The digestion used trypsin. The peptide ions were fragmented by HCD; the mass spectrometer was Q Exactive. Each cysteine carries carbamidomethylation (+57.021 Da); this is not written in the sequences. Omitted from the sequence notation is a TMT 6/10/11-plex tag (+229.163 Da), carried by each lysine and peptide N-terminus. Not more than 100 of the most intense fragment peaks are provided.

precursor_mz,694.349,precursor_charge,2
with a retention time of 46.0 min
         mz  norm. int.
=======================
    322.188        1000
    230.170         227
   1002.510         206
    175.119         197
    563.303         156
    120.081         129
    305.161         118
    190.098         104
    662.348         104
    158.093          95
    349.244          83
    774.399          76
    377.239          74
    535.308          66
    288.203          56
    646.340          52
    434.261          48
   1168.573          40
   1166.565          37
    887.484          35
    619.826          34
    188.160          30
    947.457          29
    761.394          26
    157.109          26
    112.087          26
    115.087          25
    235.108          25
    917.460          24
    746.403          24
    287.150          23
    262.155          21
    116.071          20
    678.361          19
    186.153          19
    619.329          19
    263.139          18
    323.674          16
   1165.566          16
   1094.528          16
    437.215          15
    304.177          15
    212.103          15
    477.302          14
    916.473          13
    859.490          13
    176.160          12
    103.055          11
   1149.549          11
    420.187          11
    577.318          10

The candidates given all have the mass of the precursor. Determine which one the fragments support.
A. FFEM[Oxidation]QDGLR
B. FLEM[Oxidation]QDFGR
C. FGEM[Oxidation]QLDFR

C, i.e. FGEM[Oxidation]QLDFR.

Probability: 99%
Peaks accounted for: {"322.188": "y2", "230.170": "intact tag", "1002.510": "b7-CH4SO", "175.119": "y1", "563.303": "b3", "120.081": "immonium F", "305.161": "y2-NH3", "662.348": "prec-CH4SO++", "158.093": "y1-NH3", "349.244": "a1", "774.399": "b5-CH4SO", "377.239": "b1", "535.308": "a3", "646.340": "b4-CH4SO", "434.261": "b2", "887.484": "b6-CH4SO", "947.457": "y8-CH4SO", "761.394": "y6-CH4SO", "157.109": "y1-H2O", "112.087": "immonium R-NH3", "678.361": "y5", "437.215": "y3", "304.177": "y2-H2O", "420.187": "y3-NH3"}